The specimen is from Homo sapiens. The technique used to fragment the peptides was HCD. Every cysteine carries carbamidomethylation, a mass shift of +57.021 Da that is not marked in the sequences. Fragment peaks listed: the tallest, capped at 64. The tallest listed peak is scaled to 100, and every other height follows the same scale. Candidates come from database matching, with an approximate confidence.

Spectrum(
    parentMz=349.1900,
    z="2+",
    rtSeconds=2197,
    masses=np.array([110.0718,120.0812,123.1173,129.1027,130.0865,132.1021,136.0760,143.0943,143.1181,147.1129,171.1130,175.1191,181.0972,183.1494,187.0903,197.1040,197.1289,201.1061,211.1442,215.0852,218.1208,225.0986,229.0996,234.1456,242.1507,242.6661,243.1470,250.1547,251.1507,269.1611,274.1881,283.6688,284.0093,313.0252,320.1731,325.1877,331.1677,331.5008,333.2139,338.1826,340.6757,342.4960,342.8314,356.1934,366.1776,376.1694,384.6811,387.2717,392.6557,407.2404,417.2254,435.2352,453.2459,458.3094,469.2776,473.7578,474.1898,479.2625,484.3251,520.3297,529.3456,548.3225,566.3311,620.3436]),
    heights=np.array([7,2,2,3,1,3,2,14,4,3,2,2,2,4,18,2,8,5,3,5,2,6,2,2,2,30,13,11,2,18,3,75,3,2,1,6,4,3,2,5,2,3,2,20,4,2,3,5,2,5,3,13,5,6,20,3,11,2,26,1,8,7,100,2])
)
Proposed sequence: MPLSHL
ID confidence: 0.98
Other possibilities: n/a
Mass error: +3.7 ppm
Bonds covered: 5 of 5
Stretches of unproven order: none
Annotation:
132.10	y1
269.16	y2
356.19	y3
469.28	y4
566.33	y5
283.67	y5++
229.10	b2
251.15	y2-H2O
338.18	y3-H2O
548.32	y5-H2O
201.11	a2
340.68	parent-NH3++
183.15	internal PL-CO
197.10	internal SH-CO
211.14	internal PL
225.10	internal SH
435.24	internal PLSH
110.07	immonium H